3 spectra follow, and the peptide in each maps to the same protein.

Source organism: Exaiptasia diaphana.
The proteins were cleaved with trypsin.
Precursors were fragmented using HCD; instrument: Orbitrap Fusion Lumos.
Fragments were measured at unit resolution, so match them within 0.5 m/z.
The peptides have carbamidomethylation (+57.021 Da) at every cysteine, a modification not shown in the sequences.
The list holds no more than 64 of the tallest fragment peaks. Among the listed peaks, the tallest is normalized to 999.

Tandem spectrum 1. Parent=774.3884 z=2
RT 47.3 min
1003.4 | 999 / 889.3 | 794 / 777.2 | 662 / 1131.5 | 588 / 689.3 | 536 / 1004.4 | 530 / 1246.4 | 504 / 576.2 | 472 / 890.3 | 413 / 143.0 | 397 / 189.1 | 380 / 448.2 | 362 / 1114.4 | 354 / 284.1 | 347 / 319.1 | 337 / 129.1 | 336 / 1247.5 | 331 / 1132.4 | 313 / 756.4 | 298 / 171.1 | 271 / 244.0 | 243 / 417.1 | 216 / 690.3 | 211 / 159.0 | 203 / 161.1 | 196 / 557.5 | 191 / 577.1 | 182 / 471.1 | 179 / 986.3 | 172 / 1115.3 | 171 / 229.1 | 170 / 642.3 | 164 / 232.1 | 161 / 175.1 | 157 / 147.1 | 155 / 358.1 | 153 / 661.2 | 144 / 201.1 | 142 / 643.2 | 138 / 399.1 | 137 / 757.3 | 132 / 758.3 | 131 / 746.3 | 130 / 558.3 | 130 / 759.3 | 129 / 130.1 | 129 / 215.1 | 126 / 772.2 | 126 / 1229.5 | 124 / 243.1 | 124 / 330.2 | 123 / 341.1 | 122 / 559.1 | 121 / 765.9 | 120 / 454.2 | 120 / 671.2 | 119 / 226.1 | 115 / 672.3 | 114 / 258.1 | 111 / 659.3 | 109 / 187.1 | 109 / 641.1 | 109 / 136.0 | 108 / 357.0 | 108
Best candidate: STLDQNLSLQESGR
Confidence in the match: 0.99
Assignments: 161.1 a2, 171.1 b2-H2O, 175.1 y1, 189.1 b2, 215.1 y2-NH3, 232.1 y2, 284.1 b3-H2O, 319.1 y3, 399.1 b4-H2O, 417.1 b4, 448.2 y4, 576.2 y5, 577.1 y5 isotope, 641.1 b6-H2O, 642.3 b6-NH3, 659.3 b6, 671.2 y6-H2O or y12-H2O 2+, 689.3 y6, 690.3 y6 isotope, 772.2 b7, 889.3 y8, 890.3 y8 isotope, 1003.4 y9, 1004.4 y9 isotope, 1114.4 y10-NH3, 1115.3 y10-NH3 isotope, 1131.5 y10, 1132.4 y10 isotope, 1229.5 b11 or y11-NH3, 1246.4 y11, 1247.5 y11 isotope

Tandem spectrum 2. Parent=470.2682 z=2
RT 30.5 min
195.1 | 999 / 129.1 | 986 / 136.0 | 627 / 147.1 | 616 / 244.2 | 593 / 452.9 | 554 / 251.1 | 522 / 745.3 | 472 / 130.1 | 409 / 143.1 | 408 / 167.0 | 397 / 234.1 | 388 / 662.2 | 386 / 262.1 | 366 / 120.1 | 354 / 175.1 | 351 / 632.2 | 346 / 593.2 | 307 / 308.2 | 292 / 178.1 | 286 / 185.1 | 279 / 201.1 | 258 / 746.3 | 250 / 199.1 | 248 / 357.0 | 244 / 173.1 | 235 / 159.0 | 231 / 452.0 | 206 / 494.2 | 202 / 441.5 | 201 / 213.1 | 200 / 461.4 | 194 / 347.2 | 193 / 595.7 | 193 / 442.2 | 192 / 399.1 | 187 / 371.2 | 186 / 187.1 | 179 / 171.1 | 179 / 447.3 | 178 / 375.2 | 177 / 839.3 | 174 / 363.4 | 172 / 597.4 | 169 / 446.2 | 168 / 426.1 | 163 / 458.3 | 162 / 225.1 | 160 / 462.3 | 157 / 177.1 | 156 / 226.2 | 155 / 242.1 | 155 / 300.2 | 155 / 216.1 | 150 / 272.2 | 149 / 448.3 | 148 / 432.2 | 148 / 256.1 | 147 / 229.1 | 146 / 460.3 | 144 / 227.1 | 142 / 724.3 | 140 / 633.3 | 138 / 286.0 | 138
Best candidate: GHLADVLSK
Confidence in the match: 0.99
Assignments: 129.1 y1-H2O, 147.1 y1, 167.0 a2, 177.1 b2-H2O, 195.1 b2, 216.1 y2-H2O, 234.1 y2, 308.2 b3, 347.2 y3, 446.2 y4, 461.4 parent-H2O 2+, 494.2 b5, 593.2 b6, 632.2 y6, 633.3 y6 isotope, 745.3 y7, 746.3 y7 isotope

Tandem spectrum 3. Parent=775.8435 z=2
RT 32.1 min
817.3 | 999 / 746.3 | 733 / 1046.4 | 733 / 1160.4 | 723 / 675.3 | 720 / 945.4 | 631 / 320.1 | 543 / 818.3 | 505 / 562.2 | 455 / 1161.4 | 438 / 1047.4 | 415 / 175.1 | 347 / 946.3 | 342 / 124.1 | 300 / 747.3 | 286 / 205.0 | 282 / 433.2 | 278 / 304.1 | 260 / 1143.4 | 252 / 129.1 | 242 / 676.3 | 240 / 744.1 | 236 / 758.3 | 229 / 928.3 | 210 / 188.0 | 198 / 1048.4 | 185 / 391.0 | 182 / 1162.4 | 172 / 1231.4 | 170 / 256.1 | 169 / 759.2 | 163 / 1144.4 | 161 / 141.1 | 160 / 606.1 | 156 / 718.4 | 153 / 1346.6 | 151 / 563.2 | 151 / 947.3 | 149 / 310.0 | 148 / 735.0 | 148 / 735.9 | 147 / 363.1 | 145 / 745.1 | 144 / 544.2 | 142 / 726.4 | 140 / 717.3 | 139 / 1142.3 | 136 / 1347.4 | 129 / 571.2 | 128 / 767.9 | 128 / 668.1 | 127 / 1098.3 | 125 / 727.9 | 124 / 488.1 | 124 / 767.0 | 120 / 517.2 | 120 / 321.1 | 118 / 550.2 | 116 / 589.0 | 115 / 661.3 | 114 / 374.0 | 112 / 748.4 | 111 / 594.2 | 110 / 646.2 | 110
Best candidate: GM(ox)DANTQAALEEER
Confidence in the match: 0.99
Assignments: 175.1 y1, 205.0 b2, 304.1 y2, 320.1 b3, 363.1 a4, 391.0 b4, 433.2 y3, 488.1 b5-NH3, 544.2 y4-H2O, 562.2 y4, 563.2 y4 isotope, 606.1 b6, 675.3 y5, 676.3 y5 isotope, 746.3 y6, 767.0 parent-H2O 2+, 817.3 y7, 818.3 y7 isotope, 945.4 y8, 946.3 y8 isotope, 1046.4 y9, 1047.4 y9 isotope, 1160.4 y10, 1161.4 y10 isotope, 1231.4 y11, 1346.6 y12, 1347.4 y12 isotope

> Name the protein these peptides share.
Rootletin-like coiled-coil domain-containing protein (A0A913X998).